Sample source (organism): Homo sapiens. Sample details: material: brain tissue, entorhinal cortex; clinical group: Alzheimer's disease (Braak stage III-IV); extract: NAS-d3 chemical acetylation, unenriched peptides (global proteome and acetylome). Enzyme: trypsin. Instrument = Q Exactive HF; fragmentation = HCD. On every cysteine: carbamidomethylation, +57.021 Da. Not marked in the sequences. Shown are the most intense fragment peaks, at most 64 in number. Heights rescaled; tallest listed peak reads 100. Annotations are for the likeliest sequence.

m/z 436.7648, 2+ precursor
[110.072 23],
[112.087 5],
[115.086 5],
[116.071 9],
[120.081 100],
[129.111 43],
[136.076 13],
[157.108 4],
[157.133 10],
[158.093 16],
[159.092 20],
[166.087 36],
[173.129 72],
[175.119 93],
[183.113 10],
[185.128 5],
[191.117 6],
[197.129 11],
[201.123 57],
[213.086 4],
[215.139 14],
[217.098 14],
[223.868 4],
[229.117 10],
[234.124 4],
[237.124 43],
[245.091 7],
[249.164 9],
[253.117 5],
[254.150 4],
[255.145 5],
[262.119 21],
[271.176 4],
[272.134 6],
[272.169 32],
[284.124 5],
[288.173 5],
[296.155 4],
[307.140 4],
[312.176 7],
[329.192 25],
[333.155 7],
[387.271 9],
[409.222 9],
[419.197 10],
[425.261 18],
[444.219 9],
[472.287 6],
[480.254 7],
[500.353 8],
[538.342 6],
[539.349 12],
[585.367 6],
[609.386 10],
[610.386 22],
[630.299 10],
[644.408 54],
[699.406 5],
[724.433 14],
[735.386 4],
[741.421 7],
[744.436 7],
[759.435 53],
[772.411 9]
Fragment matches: imm R-17 = 112.087, y(1)-18 = 157.108, y(1)-17 = 158.093, y(1) = 175.119, a(2) = 201.123, b(2) = 229.117, y(2)-17 = 271.176, y(3) = 387.271, y(4) = 500.353, y(6) = 644.408, y(7)-18 = 741.421, y(7) = 759.435
Best match: IDGSLVIR
Posterior probability: 98%
Mods: none | Bond coverage: 5 of 7 | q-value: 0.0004 | Source protein: NADH-cytochrome b5 reductase 1 (CYB5R1, Q9UHQ9) | Protein's organism: Homo sapiens | Precursor neutral mass: 871.515 Da